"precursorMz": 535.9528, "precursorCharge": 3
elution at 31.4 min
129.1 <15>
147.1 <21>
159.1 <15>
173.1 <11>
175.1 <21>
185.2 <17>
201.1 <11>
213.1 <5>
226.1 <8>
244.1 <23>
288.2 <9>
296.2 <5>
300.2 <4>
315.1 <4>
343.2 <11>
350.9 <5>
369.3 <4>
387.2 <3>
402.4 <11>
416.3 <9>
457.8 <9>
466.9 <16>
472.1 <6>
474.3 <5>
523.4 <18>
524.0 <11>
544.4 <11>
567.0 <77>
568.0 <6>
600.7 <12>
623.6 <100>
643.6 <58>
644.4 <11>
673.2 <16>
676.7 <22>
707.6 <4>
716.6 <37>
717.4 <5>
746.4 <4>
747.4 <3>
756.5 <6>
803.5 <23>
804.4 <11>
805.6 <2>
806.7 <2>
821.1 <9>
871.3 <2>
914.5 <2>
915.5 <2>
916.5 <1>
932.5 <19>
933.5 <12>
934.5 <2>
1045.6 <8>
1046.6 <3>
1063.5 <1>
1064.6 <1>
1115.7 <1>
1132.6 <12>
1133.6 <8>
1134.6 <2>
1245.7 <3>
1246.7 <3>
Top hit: SSSVLSLEGSDKGLAR (secure)
Modified residues: none
Elemental formula: C66H116N20O26
Share of listed intensity explained: 61%
Protein match: Pleckstrin homology domain-containing family G member 3 (Plekhg3, Q4VAC9)
Ions assigned: 416.3 -> y4 | 544.4 -> y5 | 746.4 -> y7 | 932.5 -> y9 | 466.9 -> y9++ | 1045.6 -> y10 | 523.4 -> y10++ | 1132.6 -> y11 | 567.0 -> y11++ | 1245.7 -> y12 | 623.6 -> y12++ | 673.2 -> y13++ | 457.8 -> y9-H2O++ | 244.1 -> b3-H2O | 343.2 -> b4-H2O | 147.1 -> a2 | 175.1 -> b2 or y1 | 402.4 -> y8++ or b8++ | 716.6 -> y14++ or b15++ | 803.5 -> y8 or b8 | 933.5 -> y9 isotope | 1046.6 -> y10 isotope | 1133.6 -> y11 isotope | 1246.7 -> y12 isotope

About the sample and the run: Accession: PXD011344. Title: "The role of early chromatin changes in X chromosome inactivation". Species sampled: Mus musculus. The sample: strain: TX1072 female embryonic stem cell line or derived clone; material: embryonic stem cell nuclear extract; extract: anti-FLAG immunoprecipitation, on-bead digest. The protease used was trypsin. Recorded with HCD fragmentation (instrument: Orbitrap Fusion). Fragment tolerance: 0.5 m/z.